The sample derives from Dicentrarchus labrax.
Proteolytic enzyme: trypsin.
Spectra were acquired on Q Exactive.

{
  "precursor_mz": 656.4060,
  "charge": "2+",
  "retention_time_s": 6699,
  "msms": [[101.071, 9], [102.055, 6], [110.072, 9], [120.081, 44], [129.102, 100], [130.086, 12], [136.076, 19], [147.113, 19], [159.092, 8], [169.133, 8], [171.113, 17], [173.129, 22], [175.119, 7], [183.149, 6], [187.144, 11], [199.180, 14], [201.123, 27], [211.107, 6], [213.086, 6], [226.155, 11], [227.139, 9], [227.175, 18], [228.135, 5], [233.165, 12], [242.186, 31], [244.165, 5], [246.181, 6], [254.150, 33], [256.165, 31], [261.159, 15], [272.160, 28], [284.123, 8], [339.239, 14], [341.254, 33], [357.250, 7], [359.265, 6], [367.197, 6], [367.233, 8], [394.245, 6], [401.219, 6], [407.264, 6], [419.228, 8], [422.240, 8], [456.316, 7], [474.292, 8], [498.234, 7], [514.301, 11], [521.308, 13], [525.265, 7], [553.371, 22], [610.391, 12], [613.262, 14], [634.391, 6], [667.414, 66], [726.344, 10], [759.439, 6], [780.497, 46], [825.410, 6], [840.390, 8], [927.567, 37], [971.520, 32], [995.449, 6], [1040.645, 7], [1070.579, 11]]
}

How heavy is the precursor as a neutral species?
Subtract 1.00728 from the m/z and multiply the result by 2: 1310.797 Da.

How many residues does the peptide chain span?
13 amino acid residues.

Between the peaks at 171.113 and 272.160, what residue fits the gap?
The gap amounts to 101.047; the matching residue is threonine (T) at residue mass 101.048.

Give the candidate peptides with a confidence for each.
IGTIFLGGPPLVK (0.99)

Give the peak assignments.
- y1-18, 129.102
- y7, 667.414
- y8, 780.497
- F immonium, 120.081
- y9, 927.567
- y3-18, 341.254
- b3-18, 254.150
- b3, 272.160
- y5, 553.371
- y1, 147.113
- b2, 171.113
- y1-17, 130.086
- y6, 610.391
- b5-18, 514.301
- b4-18, 367.233
- int(GTIF), 419.228
- y10, 1040.645
- y4, 456.316
- int(PPLV), 407.264
- b8, 759.439
- y3, 359.265
- y2, 246.181
- a3, 244.165
- int(LGG), 228.135

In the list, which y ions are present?
y1, y2, y3, y4, y5, y6, y7, y8, y9 and y10.

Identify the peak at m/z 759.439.
Ion b8 is the peak at m/z 759.439: the first 8 residues (IGTIFLGG), charge 1+.

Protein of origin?
methylcrotonoyl-CoA carboxylase (si:ch211-198n5.11, A0A8P4G2N2), residues 274 to 286.

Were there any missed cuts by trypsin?
Count: 0.